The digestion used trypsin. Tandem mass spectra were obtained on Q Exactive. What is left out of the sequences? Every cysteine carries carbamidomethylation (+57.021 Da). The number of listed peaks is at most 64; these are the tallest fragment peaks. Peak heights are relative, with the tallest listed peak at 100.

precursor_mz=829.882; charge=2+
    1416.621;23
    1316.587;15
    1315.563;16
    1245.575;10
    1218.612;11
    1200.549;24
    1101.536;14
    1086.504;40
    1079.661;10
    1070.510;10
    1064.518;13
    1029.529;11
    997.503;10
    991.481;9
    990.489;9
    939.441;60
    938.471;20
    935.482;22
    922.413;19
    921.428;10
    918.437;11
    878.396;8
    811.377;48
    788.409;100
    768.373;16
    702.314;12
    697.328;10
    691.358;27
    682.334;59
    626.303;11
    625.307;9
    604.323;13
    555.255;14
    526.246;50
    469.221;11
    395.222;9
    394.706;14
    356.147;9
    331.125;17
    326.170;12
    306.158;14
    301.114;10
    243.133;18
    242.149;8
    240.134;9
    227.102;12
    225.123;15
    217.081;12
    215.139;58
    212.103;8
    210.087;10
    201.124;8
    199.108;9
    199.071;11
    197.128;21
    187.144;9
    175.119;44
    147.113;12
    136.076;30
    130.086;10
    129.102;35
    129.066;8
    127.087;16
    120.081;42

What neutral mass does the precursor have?
Applying (m/z − 1.00728) × 2 yields 1657.749 Da.

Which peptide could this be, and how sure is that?
ELTDNFQEGVGYMR
Estimated confidence: almost certain

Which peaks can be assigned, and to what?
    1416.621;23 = y12
    1316.587;15 = ?
    1315.563;16 = y11
    1245.575;10 = ?
    1218.612;11 = ?
    1200.549;24 = y10
    1101.536;14 = ?
    1086.504;40 = y9
    1079.661;10 = ?
    1070.510;10 = ?
    1064.518;13 = ?
    1029.529;11 = ?
    997.503;10 = ?
    991.481;9 = ?
    990.489;9 = ?
    939.441;60 = y8
    938.471;20 = ?
    935.482;22 = ?
    922.413;19 = y8-NH3
    921.428;10 = y8-H2O
    918.437;11 = ?
    878.396;8 = ?
    811.377;48 = y7
    788.409;100 = ?
    768.373;16 = ?
    702.314;12 = b6-H2O
    697.328;10 = ?
    691.358;27 = ?
    682.334;59 = y6
    626.303;11 = ?
    625.307;9 = y5
    604.323;13 = ?
    555.255;14 = ?
    526.246;50 = y4
    469.221;11 = y3
    395.222;9 = ?
    394.706;14 = ?
    356.147;9 = ?
    331.125;17 = internal TDN
    326.170;12 = b3-H2O
    306.158;14 = y2
    301.114;10 = ?
    243.133;18 = b2
    242.149;8 = ?
    240.134;9 = ?
    227.102;12 = ?
    225.123;15 = b2-H2O
    217.081;12 = internal TD
    215.139;58 = a2
    212.103;8 = ?
    210.087;10 = ?
    201.124;8 = ?
    199.108;9 = ?
    199.071;11 = internal TD-H2O
    197.128;21 = ?
    187.144;9 = ?
    175.119;44 = y1
    147.113;12 = ?
    136.076;30 = Y immonium
    130.086;10 = ?
    129.102;35 = ?
    129.066;8 = ?
    127.087;16 = ?
    120.081;42 = F immonium

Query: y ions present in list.
y1, y2, y3, y4, y5, y6, y7, y8, y9, y10, y11 and y12.

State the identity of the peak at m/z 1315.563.
At m/z 1315.563: y11, corresponding to the last 11 residues (DNFQEGVGYMR), charge 1+.

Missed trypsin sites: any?
It has none.

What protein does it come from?
Uncharacterized protein (DPMN_024902, A0A9D4LQM6), residues 25 to 38.